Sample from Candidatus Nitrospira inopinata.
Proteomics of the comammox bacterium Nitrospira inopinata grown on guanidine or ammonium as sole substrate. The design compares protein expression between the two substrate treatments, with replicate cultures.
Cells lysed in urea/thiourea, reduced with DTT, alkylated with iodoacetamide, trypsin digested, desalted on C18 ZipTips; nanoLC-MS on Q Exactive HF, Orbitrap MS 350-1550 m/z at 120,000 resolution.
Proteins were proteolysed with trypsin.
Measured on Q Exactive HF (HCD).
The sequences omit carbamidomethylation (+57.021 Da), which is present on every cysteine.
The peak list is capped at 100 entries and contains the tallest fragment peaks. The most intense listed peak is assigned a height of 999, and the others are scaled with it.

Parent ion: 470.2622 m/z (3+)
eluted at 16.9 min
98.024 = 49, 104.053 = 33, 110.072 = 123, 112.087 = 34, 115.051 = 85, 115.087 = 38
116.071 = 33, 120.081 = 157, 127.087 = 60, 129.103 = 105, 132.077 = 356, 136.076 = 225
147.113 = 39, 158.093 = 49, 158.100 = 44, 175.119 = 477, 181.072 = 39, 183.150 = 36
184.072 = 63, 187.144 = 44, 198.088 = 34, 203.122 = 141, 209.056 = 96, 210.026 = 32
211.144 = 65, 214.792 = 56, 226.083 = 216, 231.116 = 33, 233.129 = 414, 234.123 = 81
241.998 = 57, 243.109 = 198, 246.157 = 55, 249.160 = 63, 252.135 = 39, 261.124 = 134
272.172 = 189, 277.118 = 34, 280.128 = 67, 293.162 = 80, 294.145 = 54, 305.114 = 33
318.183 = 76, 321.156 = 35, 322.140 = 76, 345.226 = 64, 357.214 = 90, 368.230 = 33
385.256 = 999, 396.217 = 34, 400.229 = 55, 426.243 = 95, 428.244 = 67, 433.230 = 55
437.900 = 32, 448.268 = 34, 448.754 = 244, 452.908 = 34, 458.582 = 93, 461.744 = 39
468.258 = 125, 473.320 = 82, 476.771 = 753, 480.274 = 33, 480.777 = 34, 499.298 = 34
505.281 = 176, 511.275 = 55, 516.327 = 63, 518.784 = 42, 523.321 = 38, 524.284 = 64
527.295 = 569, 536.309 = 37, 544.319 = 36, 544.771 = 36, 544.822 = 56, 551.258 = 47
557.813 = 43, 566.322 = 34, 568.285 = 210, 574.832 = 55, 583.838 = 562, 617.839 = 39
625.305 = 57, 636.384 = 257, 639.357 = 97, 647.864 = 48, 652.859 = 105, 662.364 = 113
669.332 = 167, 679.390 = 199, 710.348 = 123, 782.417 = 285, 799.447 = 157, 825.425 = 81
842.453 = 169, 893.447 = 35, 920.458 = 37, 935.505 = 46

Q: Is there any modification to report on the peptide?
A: Negative.

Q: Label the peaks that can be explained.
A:
y1 +R: 175.12
y3 +PL: 385.26
y7^2+: 428.24
y8^2+ +P: 476.77
y9^2+ +T: 527.30
y10^2+ +L: 583.84
y11^2+ +Q: 647.86
b2 +NQ: 243.11
y1-NH3: 158.09
y3-NH3: 368.23
y5-NH3: 639.36
y8-NH3: 935.51
y8-NH3^2+: 468.26
y9-NH3^2+: 518.78
y10-H2O^2+: 574.83
b2-NH3: 226.08
int. PAQRD: 568.29
Imm-R-NH3: 112.09

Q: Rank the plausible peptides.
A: NQLTPAQRDPLR
Certainty: high
Other contenders: n/a

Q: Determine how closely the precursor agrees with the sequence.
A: Compared with the calculated m/z (470.2600), the error amounts to +4.6 ppm.

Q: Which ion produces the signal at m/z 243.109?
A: The ion observed at m/z 243.109 is b2. It represents the first 2 residues (NQ), charge 1+.

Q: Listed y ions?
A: y1, y3, y7, y8, y9, y10 and y11.